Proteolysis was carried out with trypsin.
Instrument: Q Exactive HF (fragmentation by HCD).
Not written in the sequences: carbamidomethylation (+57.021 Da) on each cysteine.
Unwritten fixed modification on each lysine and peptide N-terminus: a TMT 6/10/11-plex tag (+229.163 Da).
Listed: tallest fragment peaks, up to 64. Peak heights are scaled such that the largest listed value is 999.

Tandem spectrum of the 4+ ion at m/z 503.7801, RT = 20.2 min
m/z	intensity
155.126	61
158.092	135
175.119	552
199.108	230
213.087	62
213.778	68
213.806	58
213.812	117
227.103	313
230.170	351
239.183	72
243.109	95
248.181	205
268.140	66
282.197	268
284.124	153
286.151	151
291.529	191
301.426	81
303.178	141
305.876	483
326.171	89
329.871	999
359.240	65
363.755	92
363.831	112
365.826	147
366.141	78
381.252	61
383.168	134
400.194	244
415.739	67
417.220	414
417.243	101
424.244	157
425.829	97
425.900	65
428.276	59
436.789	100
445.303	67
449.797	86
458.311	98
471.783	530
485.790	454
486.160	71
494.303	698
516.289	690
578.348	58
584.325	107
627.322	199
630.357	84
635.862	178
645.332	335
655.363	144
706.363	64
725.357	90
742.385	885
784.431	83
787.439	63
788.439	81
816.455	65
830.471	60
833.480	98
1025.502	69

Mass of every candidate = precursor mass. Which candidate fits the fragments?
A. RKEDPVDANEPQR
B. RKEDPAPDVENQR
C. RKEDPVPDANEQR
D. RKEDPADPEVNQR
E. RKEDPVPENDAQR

The answer is D, RKEDPADPEVNQR.

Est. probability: 0.99
Explained peaks: 158.092 -> y1-NH3, 175.119 -> y1, 199.108 -> PE-CO internal, 213.087 -> DP internal, 227.103 -> PE internal, 230.170 -> whole tag, 243.109 -> NQ internal, 284.124 -> DPA internal, 286.151 -> y2-NH3, 291.529 -> b3 3+, 303.178 -> y2, 326.171 -> PEV internal, 329.871 -> b4 3+, 363.755 -> b2-NH3 2+, 400.194 -> y3-NH3, 417.220 -> y3, 424.244 -> b7 3+, 428.276 -> b3-NH3 2+, 436.789 -> b3 2+, 485.790 -> b4-NH3 2+, 494.303 -> b4 2+, 516.289 -> y4, 578.348 -> b6 2+, 627.322 -> y5-H2O, 635.862 -> b7 2+, 645.332 -> y5, 725.357 -> y6-NH3, 742.385 -> y6, 1025.502 -> y9